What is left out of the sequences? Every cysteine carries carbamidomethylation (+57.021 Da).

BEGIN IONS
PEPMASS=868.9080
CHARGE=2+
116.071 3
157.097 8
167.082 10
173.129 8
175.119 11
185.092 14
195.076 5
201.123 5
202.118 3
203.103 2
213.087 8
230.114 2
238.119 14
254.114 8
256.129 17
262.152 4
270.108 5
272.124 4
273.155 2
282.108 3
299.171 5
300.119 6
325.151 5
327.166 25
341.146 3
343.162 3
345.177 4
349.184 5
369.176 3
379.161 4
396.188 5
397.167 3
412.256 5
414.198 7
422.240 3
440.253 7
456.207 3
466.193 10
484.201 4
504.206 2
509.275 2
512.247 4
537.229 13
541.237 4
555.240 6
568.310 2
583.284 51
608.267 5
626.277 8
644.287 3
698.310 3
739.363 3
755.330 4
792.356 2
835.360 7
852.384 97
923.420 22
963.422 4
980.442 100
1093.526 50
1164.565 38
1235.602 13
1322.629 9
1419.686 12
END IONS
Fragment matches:
- y1 +R, 175.12
- y2 +S, 262.15
- y3 +S, 349.18
- y4 +Y, 512.25
- y5 +A, 583.28
- y6 +D, 698.31
- y7 +G, 755.33
- y8 +P, 852.38
- y9 +A, 923.42
- y10 +G, 980.44
- y11 +L, 1093.53
- y12 +A, 1164.57
- y13 +A, 1235.60
- y14 +S, 1322.63
- y15 +P, 1419.69
- b7, 644.29
- y8-NH3, 835.36
- y10-NH3, 963.42
- b2-H2O, 213.09
- b3-H2O, 300.12
- b4-H2O, 397.17
- b5-H2O, 484.20
- b6-H2O, 555.24
- b7-H2O, 626.28
- b8-H2O, 739.36
- a2, 203.10
- int SP-CO, 157.10
- int SP-H2O, 167.08
- int SP, 185.09
- int SAA, 230.11
- int PSA-H2O, 238.12
- int SPS-H2O, 254.11
- int PSA, 256.13
- int PGD, 270.11
- int SPS, 272.12
- int PSAA, 327.17
- int APGD, 341.15
- int SPSA, 343.16
- int PSAAL, 440.25
- int PGDAY, 504.21
Call: ETSPSAALGAPGDAYSSR
Confidence: 0.99
Modifications: none
Calculated mass: 1735.8013 Da
Precursor mass error: +0.1 ppm
Matched intensity: 84%
Bond coverage: 15 of 17
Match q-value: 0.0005
Precursor neutral mass: 1735.801 Da
Residues whose order the peaks leave open: E1-S3

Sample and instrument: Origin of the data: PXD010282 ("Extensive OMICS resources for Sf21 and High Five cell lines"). The study's record names Spodoptera frugiperda and Trichoplusia ni. Experimental condition: strain: Sf21; material: cells; extract: tryptic peptides, high pH reversed-phase prefractionated; method: MaxQuant Andromeda peak list, HCD FTMS. Enzymatic digestion was performed using trypsin. Fragments with a clear isotope pattern were recalculated as singly charged ions.